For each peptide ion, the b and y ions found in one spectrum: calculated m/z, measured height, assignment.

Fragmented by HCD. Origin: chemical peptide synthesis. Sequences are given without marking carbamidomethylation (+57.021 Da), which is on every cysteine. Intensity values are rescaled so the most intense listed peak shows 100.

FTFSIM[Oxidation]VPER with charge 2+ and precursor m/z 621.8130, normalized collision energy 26
175.119 | 5 = y1; 249.123 | 46 = b2; 380.705 | 10 = y6^2; 396.192 | 4 = b3; 401.214 | 48 = y3;
424.221 | 2 = y7^2; 483.224 | 9 = b4; 497.755 | 78 = y8^2; 500.283 | 20 = y4; 548.279 | 12 = y9^2;
596.308 | 4 = b5; 647.318 | 61 = y5; 743.343 | 4 = b6; 760.402 | 35 = y6; 842.412 | 5 = b7;
847.434 | 75 = y7; 994.503 | 100 = y8; 1095.550 | 12 = y9

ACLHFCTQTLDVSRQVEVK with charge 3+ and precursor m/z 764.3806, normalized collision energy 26
147.113 | 23 = y1; 232.075 | 25 = b2; 246.181 | 53 = y2; 345.159 | 7 = b3; 375.224 | 3 = y3;
472.780 | 21 = y8^2; 482.218 | 24 = b4; 509.715 | 1 = b8^2; 530.293 | 2 = y9^2; 560.239 | 5 = b9^2;
629.286 | 14 = b5; 637.359 | 2 = y11^2; 674.295 | 5 = b11^2; 701.388 | 3 = y12^2; 751.912 | 8 = y13^2;
789.317 | 5 = b6; 831.928 | 32 = y14^2; 845.395 | 2 = b14^2; 845.484 | 2 = y7; 905.462 | 72 = y15^2;
909.425 | 7 = b15^2; 944.552 | 3 = y8; 958.959 | 12 = b16^2; 973.991 | 56 = y16^2; 1023.480 | 100 = b17^2;
1030.533 | 21 = y17^2; 1059.579 | 8 = y9; 1073.014 | 30 = b18^2; 1347.582 | 7 = b11

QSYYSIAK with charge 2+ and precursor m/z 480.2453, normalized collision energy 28
147.113 | 31 = y1; 216.098 | 9 = b2; 218.150 | 51 = y2; 291.168 | 3 = y5^2; 331.234 | 15 = y3;
372.700 | 13 = y6^2; 379.161 | 2 = b3; 416.216 | 1 = y7^2; 418.266 | 100 = y4; 581.329 | 88 = y5;
744.393 | 47 = y6; 813.378 | 4 = b7; 831.425 | 22 = y7

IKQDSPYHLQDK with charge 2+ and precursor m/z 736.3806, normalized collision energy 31
147.113 | 33 = y1; 242.186 | 43 = b2; 262.140 | 14 = y2; 370.245 | 26 = b3; 485.272 | 27 = b4;
503.282 | 21 = y4; 615.791 | 29 = y10^2; 640.341 | 45 = y5; 663.328 | 17 = b11^2; 679.839 | 100 = y11^2;
832.420 | 20 = b7; 900.457 | 58 = y7; 969.479 | 32 = b8; 987.489 | 68 = y8; 1082.563 | 13 = b9;
1102.516 | 57 = y9; 1210.621 | 16 = b10; 1230.575 | 60 = y10

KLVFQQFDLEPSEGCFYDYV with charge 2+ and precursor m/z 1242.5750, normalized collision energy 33
118.086 | 1 = y1; 242.186 | 4 = b2; 281.150 | 45 = y2; 341.255 | 24 = b3; 396.177 | 6 = y3;
488.323 | 16 = b4; 559.240 | 9 = y4; 616.382 | 20 = b5; 624.835 | 3 = b10^2; 673.361 | 2 = b11^2;
706.308 | 4 = y5; 744.440 | 22 = b6; 889.925 | 2 = b15^2; 891.509 | 23 = b7; 1006.536 | 31 = b8;
1119.620 | 31 = b9; 1236.488 | 36 = y10; 1248.662 | 100 = b10; 1561.790 | 2 = b13

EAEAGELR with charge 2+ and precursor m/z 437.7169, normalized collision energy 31
175.119 | 73 = y1; 201.087 | 24 = b2; 288.203 | 67 = y2; 417.246 | 13 = y3; 474.267 | 100 = y4;
545.304 | 88 = y5; 674.347 | 50 = y6; 745.384 | 14 = y7